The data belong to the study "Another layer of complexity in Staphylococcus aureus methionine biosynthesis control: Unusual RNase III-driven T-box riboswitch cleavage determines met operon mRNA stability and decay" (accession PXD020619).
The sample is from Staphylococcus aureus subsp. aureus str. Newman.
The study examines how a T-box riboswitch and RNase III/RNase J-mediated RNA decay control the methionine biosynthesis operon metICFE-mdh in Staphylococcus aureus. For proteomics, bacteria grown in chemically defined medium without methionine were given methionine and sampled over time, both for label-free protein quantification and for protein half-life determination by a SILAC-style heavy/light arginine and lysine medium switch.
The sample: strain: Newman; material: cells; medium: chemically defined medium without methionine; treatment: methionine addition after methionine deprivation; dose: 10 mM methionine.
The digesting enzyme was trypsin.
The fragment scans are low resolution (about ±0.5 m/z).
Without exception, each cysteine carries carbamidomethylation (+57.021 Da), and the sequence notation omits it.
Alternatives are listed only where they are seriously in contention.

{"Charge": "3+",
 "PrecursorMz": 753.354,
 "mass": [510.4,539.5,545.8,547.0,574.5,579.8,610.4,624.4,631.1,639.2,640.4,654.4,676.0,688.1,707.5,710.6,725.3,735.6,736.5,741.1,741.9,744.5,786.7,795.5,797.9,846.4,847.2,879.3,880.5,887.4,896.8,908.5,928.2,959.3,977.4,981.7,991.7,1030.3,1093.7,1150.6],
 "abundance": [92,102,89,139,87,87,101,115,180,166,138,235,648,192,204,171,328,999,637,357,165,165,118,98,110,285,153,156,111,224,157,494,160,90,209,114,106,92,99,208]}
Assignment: VNHDTPMLSLGNAFNEDDLR (confidence 0.99)
Modifications: none
Elemental formula: C95H148N28O34S
Calculated mass: 2257.0433 Da
Backbone bonds with an ion: 4 of 19
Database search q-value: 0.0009
Source protein: DNA ligase (ligA, A6QID2)
Protein's organism: Staphylococcus aureus
Precursor neutral mass: 2257.040 Da
Order not shown by the fragments: V1-T5, P6-M7, L8-L10, N12-R20
Matched peaks: 676.0 (y12++ or b13++) | 908.5 (y7 or b8) | 846.4 (y15++) | 1150.6 (y10) | 1093.7 (y9) | 795.5 (b7) | 574.5 (b11-H2O++)